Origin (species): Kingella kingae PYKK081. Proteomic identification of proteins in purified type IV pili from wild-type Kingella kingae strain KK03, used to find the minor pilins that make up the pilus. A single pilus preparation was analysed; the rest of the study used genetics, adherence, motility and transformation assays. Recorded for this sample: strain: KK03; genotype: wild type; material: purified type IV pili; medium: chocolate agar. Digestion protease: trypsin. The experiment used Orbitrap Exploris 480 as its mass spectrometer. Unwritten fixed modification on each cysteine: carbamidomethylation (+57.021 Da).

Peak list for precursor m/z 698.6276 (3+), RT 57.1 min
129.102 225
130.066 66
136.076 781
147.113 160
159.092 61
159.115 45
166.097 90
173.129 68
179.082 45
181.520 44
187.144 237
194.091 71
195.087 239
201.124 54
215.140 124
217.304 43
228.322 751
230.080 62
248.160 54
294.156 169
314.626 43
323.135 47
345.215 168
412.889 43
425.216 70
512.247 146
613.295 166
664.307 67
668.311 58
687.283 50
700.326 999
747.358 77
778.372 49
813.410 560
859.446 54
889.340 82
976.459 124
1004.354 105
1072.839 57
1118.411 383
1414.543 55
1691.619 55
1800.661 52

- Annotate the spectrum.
  y3 +YSR 425.216 | y4 +S 512.247 | y5 +T 613.295 | y6 +S 700.326 | y7 +L 813.410 | y8 +Y 976.459 | b2 +GH 195.087 | b3 +V 294.156 | b6 +YDD 687.283 | b8 +DS 889.340 | b9 +D 1004.354 | b10 +N 1118.411 | int LS-CO 173.129 | int LS 201.124 | imm. Y 136.076

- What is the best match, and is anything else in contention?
  GHVYDDDSDNYLSTSYSR
Assignment confidence: 0.99
Close rivals: none found